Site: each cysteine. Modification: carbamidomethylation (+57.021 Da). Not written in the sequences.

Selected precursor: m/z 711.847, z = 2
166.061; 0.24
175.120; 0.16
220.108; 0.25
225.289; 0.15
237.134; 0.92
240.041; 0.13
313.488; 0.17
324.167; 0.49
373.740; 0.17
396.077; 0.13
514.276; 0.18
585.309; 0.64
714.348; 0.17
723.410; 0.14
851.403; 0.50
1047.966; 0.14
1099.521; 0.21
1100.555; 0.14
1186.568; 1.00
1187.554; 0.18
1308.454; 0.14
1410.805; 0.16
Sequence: VHSFTHEAPNQR - 99%
Elemental formula: C61H91N21O19
Calculated monoisotopic mass: 1421.6800 Da
Share of listed intensity explained: 67%
Backbone bonds with an ion: 7 of 11
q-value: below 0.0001
Organism: Homo sapiens
Precursor neutral mass: 1421.679 Da
Residues whose order the peaks leave open: V1-H2, F4-T5, P9-Q11
Peak identities:
y1+	175.120
y4+	514.276
y5+	585.309
y6+	714.348
y7+	851.403
y9+	1099.521
y10+	1186.568
b2+	237.134
b3+	324.167

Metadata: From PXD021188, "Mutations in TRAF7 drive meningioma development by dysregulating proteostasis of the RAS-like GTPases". organism=Homo sapiens. Conditions of this sample: material: primary meningeal cells; extract: tryptic digest, total proteome. The sample was digested using trypsin. Acquisition instrument: Q Exactive HF.